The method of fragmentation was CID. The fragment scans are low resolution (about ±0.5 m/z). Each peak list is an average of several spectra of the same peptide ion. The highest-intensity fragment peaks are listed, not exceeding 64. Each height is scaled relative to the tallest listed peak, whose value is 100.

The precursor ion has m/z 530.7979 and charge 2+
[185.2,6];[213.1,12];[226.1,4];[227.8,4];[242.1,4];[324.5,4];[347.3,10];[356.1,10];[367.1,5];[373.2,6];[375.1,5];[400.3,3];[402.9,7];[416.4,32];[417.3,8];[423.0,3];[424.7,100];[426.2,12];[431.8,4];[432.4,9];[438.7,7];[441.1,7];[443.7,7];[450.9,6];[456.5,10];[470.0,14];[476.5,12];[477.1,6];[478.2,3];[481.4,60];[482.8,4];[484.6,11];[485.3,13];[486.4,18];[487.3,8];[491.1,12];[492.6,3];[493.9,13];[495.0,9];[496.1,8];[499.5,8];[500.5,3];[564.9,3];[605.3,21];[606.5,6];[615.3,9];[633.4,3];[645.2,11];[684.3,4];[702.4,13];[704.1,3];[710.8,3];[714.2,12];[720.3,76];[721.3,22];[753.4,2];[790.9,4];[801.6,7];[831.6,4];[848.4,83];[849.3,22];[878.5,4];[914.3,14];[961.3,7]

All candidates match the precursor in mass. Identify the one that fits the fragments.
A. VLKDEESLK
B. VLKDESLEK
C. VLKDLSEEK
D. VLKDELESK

Answer: A (VLKDEESLK). Series b and y, matched ions: 13 for A, 10 for B, 10 for C and 10 for D.

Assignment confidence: very high, 99%
Fragment assignments:
y7(2+)	424.7
y7	848.4
y6	720.3
y8(2+)	481.4
y6 iso1	721.3
y7 iso1	849.3
y5	605.3
b8	914.3
b6	714.2
b2	213.1
y3	347.3
a2	185.2
y2-18	242.1